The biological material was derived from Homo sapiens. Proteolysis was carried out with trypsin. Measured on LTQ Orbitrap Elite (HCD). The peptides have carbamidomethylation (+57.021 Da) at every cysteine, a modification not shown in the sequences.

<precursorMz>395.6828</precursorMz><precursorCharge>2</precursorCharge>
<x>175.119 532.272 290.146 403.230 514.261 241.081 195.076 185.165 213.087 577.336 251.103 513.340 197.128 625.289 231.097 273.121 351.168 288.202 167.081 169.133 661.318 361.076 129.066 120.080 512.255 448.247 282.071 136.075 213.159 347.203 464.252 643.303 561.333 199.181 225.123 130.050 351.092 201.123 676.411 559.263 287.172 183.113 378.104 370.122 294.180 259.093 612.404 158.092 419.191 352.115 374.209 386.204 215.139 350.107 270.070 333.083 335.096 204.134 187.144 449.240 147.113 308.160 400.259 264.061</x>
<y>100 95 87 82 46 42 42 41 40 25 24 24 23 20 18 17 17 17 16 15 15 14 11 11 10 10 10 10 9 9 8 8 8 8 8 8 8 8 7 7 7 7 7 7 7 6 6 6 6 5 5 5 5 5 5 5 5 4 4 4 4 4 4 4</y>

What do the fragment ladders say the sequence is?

With a charge of 2+, the precursor at m/z 395.6828 amounts to 789.351 Da as a neutral molecule.

Here is the y series, read from the C-terminus and starting from water plus a proton (19.018):
y1 147.113: +128.095 = K
y2 204.134: +57.021 = G
y4 403.230: +199.096 = a mass that would fit A + Q
y5 532.272: +129.042 = E
y6 661.318: +129.046 = E
The last y ion falls 129.04 short of MH+, which corresponds to E

So far the sequence reads EEE(199.096 Da)GK, with masses in place of the unread parts.

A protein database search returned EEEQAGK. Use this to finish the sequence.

QA accounts for the 199.096 gap (calc. 199.096).
The peptide's calculated mass is 789.350 Da.

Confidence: 0.98
Peak labels:
147.11  y1
204.13  y2
403.23  y4
532.27  y5
661.32  y6
259.09  b2
386.20  y4-NH3
514.26  y5-H2O
643.30  y6-H2O
241.08  b2-H2O
370.12  b3-H2O
231.10  a2